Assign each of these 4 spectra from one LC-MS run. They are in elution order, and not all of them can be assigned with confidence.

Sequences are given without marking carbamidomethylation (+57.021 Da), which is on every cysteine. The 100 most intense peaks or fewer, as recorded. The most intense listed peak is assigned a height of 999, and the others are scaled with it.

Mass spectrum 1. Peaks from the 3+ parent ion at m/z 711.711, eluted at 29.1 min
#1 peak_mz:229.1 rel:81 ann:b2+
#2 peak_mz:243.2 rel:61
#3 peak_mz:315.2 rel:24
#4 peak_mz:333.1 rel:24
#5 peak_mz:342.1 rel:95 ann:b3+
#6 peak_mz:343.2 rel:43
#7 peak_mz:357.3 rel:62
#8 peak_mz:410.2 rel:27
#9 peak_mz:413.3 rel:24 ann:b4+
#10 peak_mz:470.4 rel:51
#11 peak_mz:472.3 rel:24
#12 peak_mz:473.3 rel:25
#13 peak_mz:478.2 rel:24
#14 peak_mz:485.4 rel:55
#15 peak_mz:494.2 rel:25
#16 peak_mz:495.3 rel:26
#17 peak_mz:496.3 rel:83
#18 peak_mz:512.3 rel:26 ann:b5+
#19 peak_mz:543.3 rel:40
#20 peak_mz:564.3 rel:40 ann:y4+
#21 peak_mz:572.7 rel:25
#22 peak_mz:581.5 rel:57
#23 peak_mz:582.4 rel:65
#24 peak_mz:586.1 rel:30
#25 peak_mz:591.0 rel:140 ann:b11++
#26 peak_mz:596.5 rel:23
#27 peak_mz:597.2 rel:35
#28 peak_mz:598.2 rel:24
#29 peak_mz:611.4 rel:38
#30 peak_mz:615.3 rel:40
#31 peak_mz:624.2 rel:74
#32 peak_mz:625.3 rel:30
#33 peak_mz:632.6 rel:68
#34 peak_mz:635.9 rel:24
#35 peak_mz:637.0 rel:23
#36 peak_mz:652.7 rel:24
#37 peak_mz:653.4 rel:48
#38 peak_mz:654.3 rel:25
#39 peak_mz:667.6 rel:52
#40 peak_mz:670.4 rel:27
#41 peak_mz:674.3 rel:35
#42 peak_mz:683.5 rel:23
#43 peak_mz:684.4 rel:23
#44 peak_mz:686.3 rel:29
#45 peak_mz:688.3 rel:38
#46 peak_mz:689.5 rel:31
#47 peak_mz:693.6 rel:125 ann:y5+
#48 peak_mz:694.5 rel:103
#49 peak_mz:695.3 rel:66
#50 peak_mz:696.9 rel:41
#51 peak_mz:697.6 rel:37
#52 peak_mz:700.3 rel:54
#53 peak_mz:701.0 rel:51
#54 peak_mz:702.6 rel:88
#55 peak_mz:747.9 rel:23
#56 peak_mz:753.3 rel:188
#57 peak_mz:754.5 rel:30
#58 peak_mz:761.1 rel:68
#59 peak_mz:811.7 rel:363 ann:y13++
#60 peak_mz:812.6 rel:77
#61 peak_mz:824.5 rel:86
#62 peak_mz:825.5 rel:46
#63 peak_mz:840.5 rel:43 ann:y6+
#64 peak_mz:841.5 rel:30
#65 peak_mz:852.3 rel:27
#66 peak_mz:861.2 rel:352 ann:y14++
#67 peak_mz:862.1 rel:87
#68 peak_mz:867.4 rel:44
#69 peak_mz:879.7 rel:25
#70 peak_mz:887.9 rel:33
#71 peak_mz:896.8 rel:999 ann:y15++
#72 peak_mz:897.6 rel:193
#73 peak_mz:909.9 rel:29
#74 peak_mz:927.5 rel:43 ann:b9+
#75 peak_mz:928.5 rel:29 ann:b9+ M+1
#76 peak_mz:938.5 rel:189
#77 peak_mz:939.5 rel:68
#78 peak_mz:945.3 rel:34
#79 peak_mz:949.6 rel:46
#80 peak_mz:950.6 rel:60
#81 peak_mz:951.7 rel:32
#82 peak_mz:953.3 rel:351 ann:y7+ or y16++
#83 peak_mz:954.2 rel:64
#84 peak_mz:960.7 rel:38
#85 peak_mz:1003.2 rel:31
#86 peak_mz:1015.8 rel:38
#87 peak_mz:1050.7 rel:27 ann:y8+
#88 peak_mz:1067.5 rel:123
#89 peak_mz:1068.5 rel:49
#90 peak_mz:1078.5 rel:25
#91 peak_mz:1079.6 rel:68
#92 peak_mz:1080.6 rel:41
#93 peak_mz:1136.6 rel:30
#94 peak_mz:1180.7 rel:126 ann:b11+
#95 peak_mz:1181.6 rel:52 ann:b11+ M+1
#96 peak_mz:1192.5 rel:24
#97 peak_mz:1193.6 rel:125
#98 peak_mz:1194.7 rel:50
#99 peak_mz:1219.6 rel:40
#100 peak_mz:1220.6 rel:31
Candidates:
* NNIAVTQEGRPLFENRFK, high
PTMs: none
Bond coverage: 10 of 17

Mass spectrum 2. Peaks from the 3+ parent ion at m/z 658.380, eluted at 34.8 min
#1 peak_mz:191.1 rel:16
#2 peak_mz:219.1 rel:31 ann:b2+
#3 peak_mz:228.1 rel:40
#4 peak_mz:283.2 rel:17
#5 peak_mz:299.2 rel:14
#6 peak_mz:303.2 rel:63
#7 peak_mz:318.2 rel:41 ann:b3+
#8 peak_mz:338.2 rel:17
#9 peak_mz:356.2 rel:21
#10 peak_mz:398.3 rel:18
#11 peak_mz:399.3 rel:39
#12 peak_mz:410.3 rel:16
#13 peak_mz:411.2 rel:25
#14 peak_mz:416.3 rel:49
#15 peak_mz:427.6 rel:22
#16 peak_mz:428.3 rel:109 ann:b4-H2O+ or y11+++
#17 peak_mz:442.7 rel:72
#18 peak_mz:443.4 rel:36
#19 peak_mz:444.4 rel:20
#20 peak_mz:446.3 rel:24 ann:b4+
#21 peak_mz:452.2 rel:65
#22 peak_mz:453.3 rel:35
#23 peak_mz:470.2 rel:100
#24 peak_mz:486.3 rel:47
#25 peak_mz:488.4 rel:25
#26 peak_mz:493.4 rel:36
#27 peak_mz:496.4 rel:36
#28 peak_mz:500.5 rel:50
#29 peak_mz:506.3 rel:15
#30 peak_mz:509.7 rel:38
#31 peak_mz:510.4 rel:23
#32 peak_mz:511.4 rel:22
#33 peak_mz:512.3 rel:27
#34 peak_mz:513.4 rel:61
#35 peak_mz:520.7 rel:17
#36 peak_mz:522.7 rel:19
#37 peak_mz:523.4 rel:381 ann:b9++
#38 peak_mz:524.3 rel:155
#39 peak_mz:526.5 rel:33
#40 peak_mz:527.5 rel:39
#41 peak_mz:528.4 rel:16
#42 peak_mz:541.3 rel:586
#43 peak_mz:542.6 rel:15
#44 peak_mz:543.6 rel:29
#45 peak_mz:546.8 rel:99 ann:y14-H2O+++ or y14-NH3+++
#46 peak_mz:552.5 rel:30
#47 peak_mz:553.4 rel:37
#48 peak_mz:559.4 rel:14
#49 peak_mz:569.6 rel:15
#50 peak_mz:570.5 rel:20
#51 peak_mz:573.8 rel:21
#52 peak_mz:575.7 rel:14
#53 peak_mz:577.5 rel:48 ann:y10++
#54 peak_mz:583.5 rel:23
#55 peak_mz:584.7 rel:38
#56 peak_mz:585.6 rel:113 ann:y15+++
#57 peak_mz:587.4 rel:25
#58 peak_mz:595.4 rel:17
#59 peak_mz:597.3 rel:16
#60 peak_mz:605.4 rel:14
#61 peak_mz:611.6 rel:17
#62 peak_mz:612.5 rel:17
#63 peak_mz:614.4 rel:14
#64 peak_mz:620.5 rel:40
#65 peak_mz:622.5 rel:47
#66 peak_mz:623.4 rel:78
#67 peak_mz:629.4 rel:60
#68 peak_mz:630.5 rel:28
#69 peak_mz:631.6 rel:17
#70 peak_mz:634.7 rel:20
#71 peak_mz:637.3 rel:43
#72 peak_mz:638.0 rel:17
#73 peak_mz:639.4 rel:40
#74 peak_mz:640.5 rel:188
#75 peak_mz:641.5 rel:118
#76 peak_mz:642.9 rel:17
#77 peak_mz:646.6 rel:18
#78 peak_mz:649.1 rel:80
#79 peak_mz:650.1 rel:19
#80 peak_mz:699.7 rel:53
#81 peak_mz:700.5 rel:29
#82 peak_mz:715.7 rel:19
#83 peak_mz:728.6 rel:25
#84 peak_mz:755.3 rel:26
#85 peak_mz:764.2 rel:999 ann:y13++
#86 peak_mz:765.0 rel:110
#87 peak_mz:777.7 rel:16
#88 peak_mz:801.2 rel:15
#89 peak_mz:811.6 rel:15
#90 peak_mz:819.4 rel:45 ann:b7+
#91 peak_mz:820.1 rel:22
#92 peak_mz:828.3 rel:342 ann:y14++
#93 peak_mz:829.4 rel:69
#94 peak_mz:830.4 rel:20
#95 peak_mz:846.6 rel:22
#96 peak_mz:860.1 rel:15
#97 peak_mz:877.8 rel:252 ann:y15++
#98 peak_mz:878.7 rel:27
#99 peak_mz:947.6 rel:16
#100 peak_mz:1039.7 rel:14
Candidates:
* AFVQPFELNRAPLVRSK at M+1, high
PTMs: none
Bond coverage: 5 of 16

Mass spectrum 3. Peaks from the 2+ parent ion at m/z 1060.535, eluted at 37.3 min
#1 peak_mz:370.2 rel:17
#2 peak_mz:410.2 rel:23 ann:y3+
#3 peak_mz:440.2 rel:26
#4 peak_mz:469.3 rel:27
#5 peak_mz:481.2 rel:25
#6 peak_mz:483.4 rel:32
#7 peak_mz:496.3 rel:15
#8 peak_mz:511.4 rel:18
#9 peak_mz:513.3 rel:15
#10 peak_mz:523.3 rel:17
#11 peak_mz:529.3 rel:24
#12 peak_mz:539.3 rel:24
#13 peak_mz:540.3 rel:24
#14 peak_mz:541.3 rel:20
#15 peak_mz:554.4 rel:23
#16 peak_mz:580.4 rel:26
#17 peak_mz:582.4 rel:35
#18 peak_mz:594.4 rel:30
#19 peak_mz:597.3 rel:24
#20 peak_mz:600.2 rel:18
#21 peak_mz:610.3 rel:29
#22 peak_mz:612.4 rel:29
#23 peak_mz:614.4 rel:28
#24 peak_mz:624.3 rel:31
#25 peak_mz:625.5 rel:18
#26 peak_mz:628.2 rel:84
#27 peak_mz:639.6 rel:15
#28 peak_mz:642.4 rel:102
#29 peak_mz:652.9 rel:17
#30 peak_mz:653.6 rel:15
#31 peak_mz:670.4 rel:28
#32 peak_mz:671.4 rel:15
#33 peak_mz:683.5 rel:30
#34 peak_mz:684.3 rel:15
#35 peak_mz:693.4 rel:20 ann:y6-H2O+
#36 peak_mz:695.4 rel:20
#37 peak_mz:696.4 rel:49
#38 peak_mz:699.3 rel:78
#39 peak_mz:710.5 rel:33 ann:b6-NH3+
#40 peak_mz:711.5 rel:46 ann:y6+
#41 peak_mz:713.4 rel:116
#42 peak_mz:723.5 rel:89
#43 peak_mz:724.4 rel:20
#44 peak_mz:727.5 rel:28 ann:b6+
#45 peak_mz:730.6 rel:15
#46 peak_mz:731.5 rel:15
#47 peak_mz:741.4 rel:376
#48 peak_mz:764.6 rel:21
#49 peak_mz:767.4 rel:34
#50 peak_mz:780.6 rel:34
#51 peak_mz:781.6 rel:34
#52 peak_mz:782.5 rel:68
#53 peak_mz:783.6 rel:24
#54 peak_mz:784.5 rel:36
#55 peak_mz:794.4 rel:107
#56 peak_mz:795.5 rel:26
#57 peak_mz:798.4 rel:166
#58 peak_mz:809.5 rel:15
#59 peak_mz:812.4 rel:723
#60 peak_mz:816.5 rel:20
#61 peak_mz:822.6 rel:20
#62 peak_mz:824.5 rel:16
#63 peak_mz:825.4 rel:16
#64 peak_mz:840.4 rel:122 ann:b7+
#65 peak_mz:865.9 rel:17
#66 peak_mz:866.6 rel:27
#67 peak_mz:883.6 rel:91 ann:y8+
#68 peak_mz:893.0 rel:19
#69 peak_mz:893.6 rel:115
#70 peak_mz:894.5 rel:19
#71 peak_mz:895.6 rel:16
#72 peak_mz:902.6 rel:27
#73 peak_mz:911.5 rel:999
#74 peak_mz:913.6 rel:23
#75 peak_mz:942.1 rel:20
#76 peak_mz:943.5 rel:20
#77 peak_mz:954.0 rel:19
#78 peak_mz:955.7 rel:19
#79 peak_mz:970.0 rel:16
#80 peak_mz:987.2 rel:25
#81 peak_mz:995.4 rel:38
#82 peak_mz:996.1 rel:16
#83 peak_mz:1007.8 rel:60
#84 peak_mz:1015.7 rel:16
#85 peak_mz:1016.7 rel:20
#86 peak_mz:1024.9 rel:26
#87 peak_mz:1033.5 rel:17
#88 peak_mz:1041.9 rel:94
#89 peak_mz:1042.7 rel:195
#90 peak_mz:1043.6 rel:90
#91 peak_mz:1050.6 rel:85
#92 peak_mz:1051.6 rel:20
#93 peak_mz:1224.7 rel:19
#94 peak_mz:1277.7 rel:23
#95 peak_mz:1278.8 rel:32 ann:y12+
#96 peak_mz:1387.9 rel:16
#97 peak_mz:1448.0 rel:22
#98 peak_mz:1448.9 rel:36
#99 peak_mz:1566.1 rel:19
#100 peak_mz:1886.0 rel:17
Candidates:
* VLKAWELNLPAGDLSTM(ox)ED at M+2, low

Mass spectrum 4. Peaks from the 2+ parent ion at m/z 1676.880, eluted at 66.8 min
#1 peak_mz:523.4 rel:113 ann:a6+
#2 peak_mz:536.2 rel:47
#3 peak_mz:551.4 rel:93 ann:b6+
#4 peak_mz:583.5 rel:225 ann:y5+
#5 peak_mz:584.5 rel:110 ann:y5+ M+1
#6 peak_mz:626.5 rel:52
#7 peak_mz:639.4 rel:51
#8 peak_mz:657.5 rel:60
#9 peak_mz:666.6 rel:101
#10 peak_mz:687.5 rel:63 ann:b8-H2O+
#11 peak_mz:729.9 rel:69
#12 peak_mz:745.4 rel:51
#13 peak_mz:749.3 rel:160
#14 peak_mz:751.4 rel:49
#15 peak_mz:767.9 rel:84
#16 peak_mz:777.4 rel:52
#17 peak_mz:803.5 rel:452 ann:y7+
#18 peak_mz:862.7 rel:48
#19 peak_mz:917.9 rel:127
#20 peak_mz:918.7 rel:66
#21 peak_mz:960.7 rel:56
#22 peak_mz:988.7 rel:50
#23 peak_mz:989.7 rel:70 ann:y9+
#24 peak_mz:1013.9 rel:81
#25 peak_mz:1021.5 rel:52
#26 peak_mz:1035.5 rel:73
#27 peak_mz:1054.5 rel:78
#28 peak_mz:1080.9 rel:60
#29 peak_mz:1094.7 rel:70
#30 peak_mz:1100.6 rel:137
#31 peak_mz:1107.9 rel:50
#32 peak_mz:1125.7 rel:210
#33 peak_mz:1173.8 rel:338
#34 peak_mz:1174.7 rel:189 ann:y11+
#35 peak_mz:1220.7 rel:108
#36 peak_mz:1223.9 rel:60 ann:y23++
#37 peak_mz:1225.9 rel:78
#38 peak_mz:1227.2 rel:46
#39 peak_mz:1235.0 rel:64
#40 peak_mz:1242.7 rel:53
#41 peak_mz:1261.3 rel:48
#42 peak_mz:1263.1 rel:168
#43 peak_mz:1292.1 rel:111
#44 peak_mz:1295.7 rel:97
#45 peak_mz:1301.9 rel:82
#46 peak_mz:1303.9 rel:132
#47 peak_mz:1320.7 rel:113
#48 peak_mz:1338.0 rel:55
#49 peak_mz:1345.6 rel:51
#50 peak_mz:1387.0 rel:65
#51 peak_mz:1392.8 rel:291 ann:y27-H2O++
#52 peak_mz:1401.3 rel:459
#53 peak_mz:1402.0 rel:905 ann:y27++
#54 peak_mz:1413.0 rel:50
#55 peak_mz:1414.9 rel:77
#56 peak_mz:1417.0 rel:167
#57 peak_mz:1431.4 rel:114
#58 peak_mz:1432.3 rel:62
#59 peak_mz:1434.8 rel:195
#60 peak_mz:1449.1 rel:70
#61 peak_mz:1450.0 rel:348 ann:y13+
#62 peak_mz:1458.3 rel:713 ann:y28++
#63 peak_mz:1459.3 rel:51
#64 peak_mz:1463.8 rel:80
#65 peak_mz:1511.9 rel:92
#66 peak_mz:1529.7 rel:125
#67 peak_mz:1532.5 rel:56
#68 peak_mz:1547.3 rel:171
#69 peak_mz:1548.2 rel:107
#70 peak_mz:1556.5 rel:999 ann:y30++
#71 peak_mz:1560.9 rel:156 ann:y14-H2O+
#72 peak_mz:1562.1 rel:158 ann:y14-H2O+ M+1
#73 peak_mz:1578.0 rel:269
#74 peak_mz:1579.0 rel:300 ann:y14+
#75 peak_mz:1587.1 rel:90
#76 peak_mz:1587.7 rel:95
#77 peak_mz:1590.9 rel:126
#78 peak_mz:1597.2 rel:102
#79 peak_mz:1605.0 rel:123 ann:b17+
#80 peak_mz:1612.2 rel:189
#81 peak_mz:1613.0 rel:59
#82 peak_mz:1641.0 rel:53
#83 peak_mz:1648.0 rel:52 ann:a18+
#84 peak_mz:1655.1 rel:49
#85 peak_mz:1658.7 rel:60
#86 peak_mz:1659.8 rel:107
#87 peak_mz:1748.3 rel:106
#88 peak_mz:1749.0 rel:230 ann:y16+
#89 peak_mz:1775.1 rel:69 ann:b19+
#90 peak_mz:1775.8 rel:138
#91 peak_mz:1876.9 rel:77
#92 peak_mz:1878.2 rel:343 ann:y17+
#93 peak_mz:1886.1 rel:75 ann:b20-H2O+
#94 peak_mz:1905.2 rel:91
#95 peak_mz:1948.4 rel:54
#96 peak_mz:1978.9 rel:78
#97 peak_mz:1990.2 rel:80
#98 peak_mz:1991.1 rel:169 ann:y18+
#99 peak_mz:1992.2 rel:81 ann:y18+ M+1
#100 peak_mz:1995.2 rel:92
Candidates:
* AGIPVIPGSDGPAETLEAVEQFGQAN(deam)GYPIIIK, medium
* AGIPVIPGSDGPAETLEAVEQ(deam)FGQANGYPIIIK, very low

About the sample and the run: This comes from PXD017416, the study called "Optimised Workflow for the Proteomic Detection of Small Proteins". The specimen is from Bacillus subtilis subsp. subtilis str. 168. Sample details: strain: 168 trp+; material: cells (intracellular proteins); extract: Lys-C digest; method: LTQ Orbitrap Elite, CID. Fragment ions were generated by CID. Expect fragment mass errors of up to 0.5 m/z.